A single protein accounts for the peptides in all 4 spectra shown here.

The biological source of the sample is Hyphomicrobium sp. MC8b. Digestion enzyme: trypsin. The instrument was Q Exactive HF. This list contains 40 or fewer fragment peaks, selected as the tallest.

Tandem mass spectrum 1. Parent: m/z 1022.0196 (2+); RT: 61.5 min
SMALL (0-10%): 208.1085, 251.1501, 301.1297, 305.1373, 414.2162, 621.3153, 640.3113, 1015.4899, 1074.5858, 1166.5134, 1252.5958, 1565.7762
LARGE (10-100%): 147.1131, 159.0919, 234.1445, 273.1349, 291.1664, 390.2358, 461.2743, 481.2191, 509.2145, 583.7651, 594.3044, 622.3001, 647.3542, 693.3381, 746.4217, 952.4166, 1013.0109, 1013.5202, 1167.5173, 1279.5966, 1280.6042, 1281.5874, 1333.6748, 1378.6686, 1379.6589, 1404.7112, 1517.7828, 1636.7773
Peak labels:
147.1131  y1
234.1445  y2
291.1664  y3
390.2358  y4
461.2743  y5
647.3542  y6
746.4217  y7
1074.5858  y11
1333.6748  y14
1404.7112  y15
1517.7828  y16
208.1085  b2-H2O
509.2145  b4-NH3
621.3153  b5-H2O
622.3001  b5-NH3
693.3381  b6-NH3
952.4166  b9-NH3
1166.5134  b12-H2O
1167.5173  b12-NH3
583.7651  b12-H2O²⁺
1279.5966  b13-H2O
1280.6042  b13-NH3
640.3113  b13-H2O²⁺
1378.6686  b14-H2O
1379.6589  b14-NH3
1636.7773  b16-NH3
1013.0109  precursor-H2O²⁺
1013.5202  precursor-NH3²⁺
251.1501  int. HI
273.1349  int. YH-CO
301.1297  int. YH
414.2162  int. YHI
159.0919  Imm-W
Sequence: QPYHIAGSDASGIVWAVGSK, probability 99%

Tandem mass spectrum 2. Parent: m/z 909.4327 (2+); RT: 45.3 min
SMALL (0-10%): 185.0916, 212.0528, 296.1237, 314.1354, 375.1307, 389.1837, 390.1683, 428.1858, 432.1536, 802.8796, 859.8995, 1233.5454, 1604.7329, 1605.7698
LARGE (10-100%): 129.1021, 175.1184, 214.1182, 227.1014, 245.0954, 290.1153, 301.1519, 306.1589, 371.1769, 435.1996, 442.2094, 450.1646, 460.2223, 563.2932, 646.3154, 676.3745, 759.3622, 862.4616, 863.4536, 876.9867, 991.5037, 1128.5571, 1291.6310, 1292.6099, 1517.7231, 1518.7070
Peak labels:
175.1184  y1
306.1589  y2
435.1996  y3
563.2932  y4
676.3745  y5
862.4616  y6
991.5037  y7
1128.5571  y8
1291.6310  y9
646.3154  y9²⁺
1517.7231  y11
759.3622  y11²⁺
1604.7329  y12
802.8796  y12²⁺
859.8995  y13²⁺
214.1182  b2
301.1519  b3
185.0916  int. SP
227.1014  int. PE
296.1237  int. SPE-H2O
314.1354  int. SPE
371.1769  int. KEM-H2O
389.1837  int. KEM
390.1683  int. PEY
Sequence: VNSPEYHEWLKEMR, probability 99%

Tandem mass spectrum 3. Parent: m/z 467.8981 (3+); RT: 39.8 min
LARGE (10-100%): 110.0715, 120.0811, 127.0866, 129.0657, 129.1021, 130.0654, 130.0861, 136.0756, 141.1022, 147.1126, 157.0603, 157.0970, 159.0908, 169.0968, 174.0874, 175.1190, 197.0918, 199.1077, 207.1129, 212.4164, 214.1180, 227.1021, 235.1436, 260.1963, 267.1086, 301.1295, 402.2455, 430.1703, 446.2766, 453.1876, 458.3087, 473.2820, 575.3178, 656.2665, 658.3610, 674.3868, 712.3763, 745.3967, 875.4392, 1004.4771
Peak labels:
147.1126  y1
260.1963  y2
446.2766  y3
575.3178  y4
712.3763  y5
875.4392  y6
1004.4771  y7
214.1180  b2
129.1021  y1-H2O
130.0861  y1-NH3
197.0918  b2-NH3
430.1703  int. EYH
453.1876  int. HEW
656.2665  int. PEYHE
110.0715  Imm-H
136.0756  Imm-Y
159.0908  Imm-W
Sequence: VNSPEYHEWLK, probability 99%

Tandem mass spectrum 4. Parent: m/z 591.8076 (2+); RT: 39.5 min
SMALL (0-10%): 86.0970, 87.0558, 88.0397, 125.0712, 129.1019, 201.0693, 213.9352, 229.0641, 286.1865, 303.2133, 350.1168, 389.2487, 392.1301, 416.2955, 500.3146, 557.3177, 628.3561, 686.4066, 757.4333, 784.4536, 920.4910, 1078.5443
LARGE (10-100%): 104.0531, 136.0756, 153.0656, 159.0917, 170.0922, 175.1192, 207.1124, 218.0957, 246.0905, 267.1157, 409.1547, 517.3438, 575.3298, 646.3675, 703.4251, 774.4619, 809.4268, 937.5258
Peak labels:
303.2133  y2
416.2955  y3
517.3438  y4
703.4251  y5
774.4619  y6
937.5258  y7
246.0905  b2
409.1547  b3
129.1019  y1-H2O
286.1865  y2-NH3
500.3146  y4-NH3
757.4333  y6-NH3
920.4910  y7-NH3
229.0641  b2-NH3
392.1301  b3-NH3
87.0558  a1
218.0957  a2
557.3177  int. WTIR
86.0970  Imm-L/I
104.0531  Imm-M
136.0756  Imm-Y
159.0917  Imm-W
Sequence: NMYAWTIRK, probability 99%

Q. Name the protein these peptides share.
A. Crotonyl-CoA carboxylase/reductase (SAMN04488557_0099, A0A1I7MTN1, Hyphomicrobium facile).

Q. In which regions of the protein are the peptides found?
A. NMYAWTIRK (40-48), QPYHIAGSDASGIVWAVGSK (103-122), VNSPEYHEWLK (280-290), VNSPEYHEWLKEMR (280-293).

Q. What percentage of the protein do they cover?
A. In residues: 43 of 437, or 10%.